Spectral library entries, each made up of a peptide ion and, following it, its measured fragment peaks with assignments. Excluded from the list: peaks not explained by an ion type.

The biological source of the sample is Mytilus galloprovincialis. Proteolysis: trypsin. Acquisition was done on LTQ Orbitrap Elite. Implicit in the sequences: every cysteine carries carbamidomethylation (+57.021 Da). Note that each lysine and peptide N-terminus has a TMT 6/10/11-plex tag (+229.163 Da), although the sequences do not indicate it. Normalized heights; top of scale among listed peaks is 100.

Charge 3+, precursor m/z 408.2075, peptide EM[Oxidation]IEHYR
102.054, 17 = imm. E
110.071, 40 = imm. H
112.087, 5 = imm. R-NH3
136.076, 20 = imm. Y
158.092, 10 = y1-NH3
175.119, 42 = y1
230.170, 31 = intact tag
238.125, 7 = y3 2+
239.115, 4 = EH-CO internal
249.098, 16 = EH-H2O internal
267.109, 11 = EH internal
273.135, 12 = HY-CO internal
293.640, 3 = y4-H2O 2+
301.129, 8 = HY internal
321.156, 11 = y2-NH3
331.217, 23 = a1
338.183, 49 = y2
359.213, 100 = b1
442.250, 32 = b2-CH4SO
458.214, 10 = y3-NH3
475.242, 51 = y3
506.249, 17 = b2
555.334, 10 = b3-CH4SO
586.273, 14 = y4-H2O
591.338, 4 = a3
604.283, 36 = y4
684.378, 7 = b4-CH4SO
717.368, 5 = y5
Probability: 99%

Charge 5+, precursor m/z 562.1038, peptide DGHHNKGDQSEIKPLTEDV
102.054, 4 = imm. E
110.071, 23 = imm. H
118.086, 14 = y1
183.149, 21 = PL-CO internal
203.103, 6 = TE-CO internal
211.144, 11 = PL internal
230.170, 100 = intact tag
231.098, 7 = TE internal
233.113, 15 = y2
294.181, 5 = PLT-H2O internal
312.191, 6 = PLT internal
345.197, 7 = b1
346.124, 6 = TED internal
402.219, 11 = b2
511.283, 19 = a3
539.277, 37 = b3
556.260, 5 = PLTED internal
600.392, 3 = EIK internal
644.355, 5 = NKGD internal
648.340, 7 = a4
673.340, 4 = y6
676.335, 9 = b4
687.423, 4 = SEIK internal
762.383, 4 = a5
790.379, 6 = b5
1147.635, 7 = b6
1319.688, 43 = b8
1419.747, 5 = a9
1447.731, 15 = b9
1516.760, 15 = b10-H2O
1645.810, 13 = b11-H2O
1663.818, 40 = b11
1776.908, 5 = b12
2134.158, 34 = b13
Probability: 99%

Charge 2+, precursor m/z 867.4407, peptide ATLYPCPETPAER
133.043, 7 = imm. C(cam)
136.075, 17 = imm. Y
141.103, 8 = PA-CO internal
158.093, 7 = y1-NH3
169.098, 10 = PA internal
175.119, 48 = y1
199.108, 12 = TP internal
227.103, 13 = PE internal
230.096, 19 = PC-CO internal
230.170, 100 = intact tag
258.091, 47 = PC internal
273.212, 31 = a1
287.136, 8 = y2-NH3
298.140, 12 = PAE internal
301.207, 43 = b1
310.139, 14 = PET-H2O internal
328.150, 20 = PET internal
374.260, 26 = a2
384.243, 9 = b2-H2O
387.134, 7 = CPE internal
402.255, 96 = b2
455.224, 33 = y4-NH3
472.251, 30 = y4
484.187, 9 = PCPE internal
487.344, 30 = a3
497.330, 11 = b3-H2O
515.339, 89 = b3
573.299, 34 = y5
585.234, 10 = PCPET internal
650.407, 18 = a4
678.402, 81 = b4
782.367, 10 = y7-NH3
799.395, 30 = y7
907.490, 10 = a6
935.485, 14 = b6
959.420, 13 = y8
1039.452, 9 = y9-NH3
1056.477, 70 = y9
1219.540, 27 = y10
1332.616, 13 = y11
Probability: 99%